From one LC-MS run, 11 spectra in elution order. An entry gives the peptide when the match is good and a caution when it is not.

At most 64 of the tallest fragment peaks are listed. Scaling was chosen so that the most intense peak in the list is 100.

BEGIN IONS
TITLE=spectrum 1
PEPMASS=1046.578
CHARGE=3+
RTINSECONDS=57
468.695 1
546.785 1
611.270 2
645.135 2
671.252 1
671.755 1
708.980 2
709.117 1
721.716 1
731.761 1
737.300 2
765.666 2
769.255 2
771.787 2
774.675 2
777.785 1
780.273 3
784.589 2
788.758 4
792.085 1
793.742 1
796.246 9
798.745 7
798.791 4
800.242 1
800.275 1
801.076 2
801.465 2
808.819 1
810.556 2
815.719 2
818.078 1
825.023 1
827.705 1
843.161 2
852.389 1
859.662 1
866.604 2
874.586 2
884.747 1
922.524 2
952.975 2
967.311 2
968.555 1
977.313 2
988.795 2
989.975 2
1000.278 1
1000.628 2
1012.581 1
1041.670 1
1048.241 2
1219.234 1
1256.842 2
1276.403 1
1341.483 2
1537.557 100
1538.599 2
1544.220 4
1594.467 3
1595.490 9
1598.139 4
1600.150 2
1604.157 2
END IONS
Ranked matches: unidentified

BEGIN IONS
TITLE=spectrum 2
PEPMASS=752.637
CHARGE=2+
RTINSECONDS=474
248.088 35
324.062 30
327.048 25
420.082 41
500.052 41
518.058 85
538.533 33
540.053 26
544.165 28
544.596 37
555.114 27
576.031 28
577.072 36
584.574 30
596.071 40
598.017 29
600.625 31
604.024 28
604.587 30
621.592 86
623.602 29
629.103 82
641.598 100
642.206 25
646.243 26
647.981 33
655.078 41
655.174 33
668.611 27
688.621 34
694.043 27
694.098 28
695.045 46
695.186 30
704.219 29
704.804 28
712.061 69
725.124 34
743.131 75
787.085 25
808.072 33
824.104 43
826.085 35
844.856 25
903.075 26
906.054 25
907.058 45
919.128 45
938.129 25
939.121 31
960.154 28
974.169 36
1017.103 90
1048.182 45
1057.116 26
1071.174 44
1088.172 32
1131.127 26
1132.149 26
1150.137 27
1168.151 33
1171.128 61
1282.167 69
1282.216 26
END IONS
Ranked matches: no reliable match

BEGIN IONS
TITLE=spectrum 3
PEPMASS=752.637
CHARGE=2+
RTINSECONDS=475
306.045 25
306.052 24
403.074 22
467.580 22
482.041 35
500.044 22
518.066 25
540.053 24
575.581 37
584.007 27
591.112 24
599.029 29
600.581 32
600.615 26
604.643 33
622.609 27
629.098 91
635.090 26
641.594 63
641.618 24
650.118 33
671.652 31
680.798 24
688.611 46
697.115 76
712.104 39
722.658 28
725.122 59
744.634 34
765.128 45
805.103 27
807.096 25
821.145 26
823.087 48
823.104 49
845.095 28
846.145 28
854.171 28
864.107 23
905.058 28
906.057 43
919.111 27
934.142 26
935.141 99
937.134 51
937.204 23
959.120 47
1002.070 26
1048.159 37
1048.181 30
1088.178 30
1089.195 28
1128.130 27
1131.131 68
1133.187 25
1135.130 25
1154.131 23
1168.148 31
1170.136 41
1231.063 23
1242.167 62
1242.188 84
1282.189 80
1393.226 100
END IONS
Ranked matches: no peptide assigned

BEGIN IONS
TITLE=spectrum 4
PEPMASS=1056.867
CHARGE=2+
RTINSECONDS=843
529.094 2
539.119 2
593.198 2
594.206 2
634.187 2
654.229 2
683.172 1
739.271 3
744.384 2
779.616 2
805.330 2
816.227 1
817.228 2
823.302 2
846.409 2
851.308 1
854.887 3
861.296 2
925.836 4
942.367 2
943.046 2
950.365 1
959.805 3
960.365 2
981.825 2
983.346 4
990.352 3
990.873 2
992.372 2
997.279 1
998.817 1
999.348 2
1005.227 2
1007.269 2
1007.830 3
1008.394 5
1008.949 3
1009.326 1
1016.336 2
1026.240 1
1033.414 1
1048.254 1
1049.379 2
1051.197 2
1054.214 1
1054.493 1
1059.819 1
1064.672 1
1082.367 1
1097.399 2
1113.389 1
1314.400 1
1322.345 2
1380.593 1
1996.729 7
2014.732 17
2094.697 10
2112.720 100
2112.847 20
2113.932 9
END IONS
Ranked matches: none found

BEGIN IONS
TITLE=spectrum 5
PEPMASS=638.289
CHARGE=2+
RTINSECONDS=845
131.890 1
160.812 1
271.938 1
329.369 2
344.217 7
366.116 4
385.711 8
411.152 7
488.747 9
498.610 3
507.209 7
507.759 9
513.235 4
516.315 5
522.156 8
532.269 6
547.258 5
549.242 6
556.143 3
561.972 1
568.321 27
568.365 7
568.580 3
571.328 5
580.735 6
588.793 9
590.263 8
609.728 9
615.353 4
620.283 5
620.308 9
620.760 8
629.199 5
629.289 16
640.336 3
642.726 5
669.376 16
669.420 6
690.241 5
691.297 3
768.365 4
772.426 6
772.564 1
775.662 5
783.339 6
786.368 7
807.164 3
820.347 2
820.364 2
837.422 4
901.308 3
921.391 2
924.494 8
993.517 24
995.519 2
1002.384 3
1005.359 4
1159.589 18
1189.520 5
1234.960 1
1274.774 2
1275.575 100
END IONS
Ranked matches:
  EEEGLADEEVR	very low
Fragment ions:
- prec, 1275.58
- b6, 629.29
- y4, 532.27
- b9, 1002.38

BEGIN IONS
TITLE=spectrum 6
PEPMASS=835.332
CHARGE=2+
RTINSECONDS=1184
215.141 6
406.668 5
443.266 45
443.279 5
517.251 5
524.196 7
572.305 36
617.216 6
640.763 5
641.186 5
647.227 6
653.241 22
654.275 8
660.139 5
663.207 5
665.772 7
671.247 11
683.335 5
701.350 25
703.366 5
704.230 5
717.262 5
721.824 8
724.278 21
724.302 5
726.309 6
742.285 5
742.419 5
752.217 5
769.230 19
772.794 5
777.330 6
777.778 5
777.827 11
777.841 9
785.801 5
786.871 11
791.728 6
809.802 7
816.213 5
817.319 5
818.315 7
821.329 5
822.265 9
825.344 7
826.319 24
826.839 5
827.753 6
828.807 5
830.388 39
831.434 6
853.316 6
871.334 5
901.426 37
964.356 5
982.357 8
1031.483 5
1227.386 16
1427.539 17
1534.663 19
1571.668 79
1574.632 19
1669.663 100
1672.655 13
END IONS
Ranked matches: not identified

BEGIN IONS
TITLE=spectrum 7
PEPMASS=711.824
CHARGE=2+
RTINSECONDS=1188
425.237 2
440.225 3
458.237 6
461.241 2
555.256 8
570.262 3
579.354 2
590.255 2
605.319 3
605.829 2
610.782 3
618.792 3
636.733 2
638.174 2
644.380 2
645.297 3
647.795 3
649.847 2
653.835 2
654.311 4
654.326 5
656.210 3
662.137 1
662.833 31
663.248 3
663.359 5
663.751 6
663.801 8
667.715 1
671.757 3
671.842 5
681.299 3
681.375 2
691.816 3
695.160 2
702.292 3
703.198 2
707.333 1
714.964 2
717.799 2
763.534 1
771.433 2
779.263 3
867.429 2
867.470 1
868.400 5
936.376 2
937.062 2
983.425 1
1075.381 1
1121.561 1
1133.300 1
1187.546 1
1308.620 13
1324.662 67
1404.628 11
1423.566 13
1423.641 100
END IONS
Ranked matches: no peptide assigned

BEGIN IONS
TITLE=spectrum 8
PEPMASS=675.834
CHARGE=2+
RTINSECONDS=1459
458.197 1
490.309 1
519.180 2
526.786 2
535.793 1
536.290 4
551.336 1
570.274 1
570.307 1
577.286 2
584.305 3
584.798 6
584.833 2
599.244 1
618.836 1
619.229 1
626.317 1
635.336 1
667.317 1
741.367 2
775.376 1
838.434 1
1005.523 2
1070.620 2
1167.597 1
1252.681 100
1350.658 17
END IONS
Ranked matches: not identified

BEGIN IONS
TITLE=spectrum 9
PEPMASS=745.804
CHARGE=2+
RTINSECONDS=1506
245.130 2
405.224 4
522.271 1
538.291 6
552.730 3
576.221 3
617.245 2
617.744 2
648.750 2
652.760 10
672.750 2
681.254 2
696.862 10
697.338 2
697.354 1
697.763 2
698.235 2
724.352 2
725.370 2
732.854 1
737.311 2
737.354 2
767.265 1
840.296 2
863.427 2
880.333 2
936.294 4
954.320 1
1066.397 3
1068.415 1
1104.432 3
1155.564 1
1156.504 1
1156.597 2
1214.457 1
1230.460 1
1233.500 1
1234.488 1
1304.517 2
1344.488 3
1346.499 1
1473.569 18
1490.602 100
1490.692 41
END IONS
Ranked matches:
  WAEY(ph)HADIYDK	high
Monoisotopic mass: 1489.5915 Da
Matched intensity: 54%
Cleavages seen: 7 of 10
Fragment ions:
- prec, 1490.60
- y10^2+, 652.76
- y4, 538.29
- y8, 1104.43
- y8^2+, 552.73
- b8, 1066.40
- b10, 1344.49
- b10^2+, 672.75
- y9^2+ isotope, 617.74
- y9^2+, 617.25
- y6, 724.35
- y10, 1304.52
- b5, 767.27
- y9, 1233.50

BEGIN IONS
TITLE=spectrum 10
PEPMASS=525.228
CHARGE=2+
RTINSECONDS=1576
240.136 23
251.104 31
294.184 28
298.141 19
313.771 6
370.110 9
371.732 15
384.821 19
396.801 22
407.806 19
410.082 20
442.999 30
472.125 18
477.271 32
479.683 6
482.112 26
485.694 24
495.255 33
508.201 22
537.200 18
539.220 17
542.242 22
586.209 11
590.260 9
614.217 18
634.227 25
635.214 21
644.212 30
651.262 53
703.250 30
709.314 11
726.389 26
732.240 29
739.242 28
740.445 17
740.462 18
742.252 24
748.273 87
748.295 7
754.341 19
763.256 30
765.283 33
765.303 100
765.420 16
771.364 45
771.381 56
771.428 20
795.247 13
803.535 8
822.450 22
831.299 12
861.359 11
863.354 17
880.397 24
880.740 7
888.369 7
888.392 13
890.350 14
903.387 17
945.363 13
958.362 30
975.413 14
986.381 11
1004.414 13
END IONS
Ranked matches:
  GNINNY(ph)FK	moderate
Fragment ions:
- y5, 765.30
- y5-NH3, 748.27
- y4, 651.26
- y2, 294.18
- b6-NH3, 739.24
- y4-NH3, 634.23
- internal NNY(ph), 472.13
- y7-NH3, 975.41
- y6-NH3, 861.36

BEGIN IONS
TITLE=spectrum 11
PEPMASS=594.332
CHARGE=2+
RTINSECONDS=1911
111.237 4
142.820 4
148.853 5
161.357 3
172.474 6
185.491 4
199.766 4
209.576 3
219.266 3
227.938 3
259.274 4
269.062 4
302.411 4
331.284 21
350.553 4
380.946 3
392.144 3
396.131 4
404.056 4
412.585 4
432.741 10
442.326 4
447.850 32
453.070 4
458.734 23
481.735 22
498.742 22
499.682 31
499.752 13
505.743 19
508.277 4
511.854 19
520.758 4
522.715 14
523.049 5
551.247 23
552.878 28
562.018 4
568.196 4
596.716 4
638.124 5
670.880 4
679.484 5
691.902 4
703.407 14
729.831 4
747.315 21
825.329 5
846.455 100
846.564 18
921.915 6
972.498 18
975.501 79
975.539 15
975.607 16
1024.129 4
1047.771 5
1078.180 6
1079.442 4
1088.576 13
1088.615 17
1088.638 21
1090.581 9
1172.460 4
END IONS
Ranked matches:
  VLEGSELELAK	very low
Fragment ions:
- y8, 846.46
- y9, 975.50
- y10, 1088.58

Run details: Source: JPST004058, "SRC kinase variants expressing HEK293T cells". This sample is of Homo sapiens origin. Experimental condition: strain: HEK293T; material: cell lysate; extract: TiO2 phosphopeptide enrichment. The peptides come from proteins digested with trypsin.